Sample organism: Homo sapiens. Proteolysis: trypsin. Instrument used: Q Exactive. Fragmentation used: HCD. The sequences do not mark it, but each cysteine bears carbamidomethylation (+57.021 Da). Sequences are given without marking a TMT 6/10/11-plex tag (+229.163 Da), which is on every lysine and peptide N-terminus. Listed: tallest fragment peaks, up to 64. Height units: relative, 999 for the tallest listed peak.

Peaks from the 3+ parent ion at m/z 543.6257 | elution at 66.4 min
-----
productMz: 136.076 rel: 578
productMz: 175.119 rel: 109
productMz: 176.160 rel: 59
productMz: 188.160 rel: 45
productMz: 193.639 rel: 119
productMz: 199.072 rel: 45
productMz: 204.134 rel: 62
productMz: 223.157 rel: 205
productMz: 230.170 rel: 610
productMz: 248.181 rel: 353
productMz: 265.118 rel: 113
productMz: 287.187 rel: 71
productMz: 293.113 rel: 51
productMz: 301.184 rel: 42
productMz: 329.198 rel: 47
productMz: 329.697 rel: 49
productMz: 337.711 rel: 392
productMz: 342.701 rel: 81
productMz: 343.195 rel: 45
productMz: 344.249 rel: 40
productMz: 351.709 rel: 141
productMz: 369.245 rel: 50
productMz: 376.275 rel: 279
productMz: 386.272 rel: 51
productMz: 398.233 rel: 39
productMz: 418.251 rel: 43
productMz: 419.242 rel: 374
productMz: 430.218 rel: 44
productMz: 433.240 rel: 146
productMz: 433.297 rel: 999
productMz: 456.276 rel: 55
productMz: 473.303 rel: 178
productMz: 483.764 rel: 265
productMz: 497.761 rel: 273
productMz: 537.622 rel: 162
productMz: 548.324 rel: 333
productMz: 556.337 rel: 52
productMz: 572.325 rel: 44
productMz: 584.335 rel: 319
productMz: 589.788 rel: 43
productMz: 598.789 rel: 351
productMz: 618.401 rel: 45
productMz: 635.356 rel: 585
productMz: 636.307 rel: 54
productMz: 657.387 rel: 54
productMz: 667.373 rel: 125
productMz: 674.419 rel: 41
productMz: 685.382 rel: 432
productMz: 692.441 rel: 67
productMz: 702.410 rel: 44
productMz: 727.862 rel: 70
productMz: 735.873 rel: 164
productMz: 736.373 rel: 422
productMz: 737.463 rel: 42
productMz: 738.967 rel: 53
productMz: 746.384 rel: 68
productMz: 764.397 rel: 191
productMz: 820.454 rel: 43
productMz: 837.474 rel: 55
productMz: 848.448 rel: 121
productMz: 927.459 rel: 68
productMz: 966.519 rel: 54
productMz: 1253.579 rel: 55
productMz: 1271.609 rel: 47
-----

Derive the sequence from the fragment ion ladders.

The precursor at m/z 543.6257, charge 3+, has a neutral mass of 1627.855 Da.

y series, read from the C-terminus, beginning at water plus a proton (19.018):
y1 376.275: +357.257 = K(+229.16)
y2 433.297: +57.022 = G
y3 548.324: +115.027 = D
y4 635.356: +87.032 = S
y5 764.397: +129.041 = E
y6 927.459: +163.062 = Y
Difference between MH+ and the last y ion: 701.40 = a gap that this step does not resolve

b fragments, read from the N-terminus, starting with one proton (1.007):
b1 386.272: +385.265 = R with the terminal +229.16
b2 473.303: +87.031 = S
b4 702.410: +229.107 = possibly Q + T (order not shown)

Putting the steps together: RS[gap 229.107]YESDGK. This is not a full sequence.

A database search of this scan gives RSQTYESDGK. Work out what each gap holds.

- QT: calculated 229.106, observed 229.107
The whole peptide comes to 1627.857 Da, against 1627.855 measured.

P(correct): 0.99
Peak labels: imm. Y 136.076, b1++ 193.639, intact tag 230.170, int. TY 265.118, int. YE 293.113, b3++ 301.184, b4-H2O++ 342.701, b4-NH3++ 343.195, b4++ 351.709, y1+ 376.275, b1+ 386.272, b5++ 433.240, y2+ 433.297, b2-NH3+ 456.276, b2+ 473.303, b6++ 497.761, p-H2O+++ 537.622, y3+ 548.324, b3-NH3+ 584.335, b8-H2O++ 589.788, b8++ 598.789, y4+ 635.356, a4+ 674.419, b4-NH3+ 685.382, b4+ 702.410, y5-H2O+ 746.384, y5+ 764.397, b5-NH3+ 848.448, y6+ 927.459